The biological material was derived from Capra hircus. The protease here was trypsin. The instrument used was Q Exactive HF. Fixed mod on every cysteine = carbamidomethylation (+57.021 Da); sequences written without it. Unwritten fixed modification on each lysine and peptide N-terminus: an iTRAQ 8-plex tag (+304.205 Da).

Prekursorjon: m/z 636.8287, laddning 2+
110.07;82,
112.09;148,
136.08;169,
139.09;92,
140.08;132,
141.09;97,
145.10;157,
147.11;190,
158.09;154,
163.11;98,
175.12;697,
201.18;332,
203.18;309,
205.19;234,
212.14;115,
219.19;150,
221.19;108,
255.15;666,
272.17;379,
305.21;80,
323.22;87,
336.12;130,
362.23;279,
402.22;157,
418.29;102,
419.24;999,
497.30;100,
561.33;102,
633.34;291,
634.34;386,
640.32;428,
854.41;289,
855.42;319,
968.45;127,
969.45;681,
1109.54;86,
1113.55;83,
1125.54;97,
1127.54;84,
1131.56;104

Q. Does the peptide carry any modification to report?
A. No, none to report.

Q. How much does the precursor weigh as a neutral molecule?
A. Neutral mass = 2 × (m/z − 1.00728) = 1271.643 Da.

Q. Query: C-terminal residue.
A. R, that is, arginine.

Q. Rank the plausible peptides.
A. GYDVDFPR
Confidence: very strong, 99%

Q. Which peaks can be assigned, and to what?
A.
- 419.24: y3
- 175.12: y1
- 255.15: y2-NH3
- 640.32: b3
- 272.17: y2
- 633.34: y5
- 854.41: b5
- 362.23: b1
- 136.08: immonium Y
- 402.22: y3-NH3
- 158.09: y1-NH3
- 112.09: immonium R-NH3
- 497.30: a2

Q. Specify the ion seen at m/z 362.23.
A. The ion observed at m/z 362.23 is b1. It represents the first residue (G), charge 1+.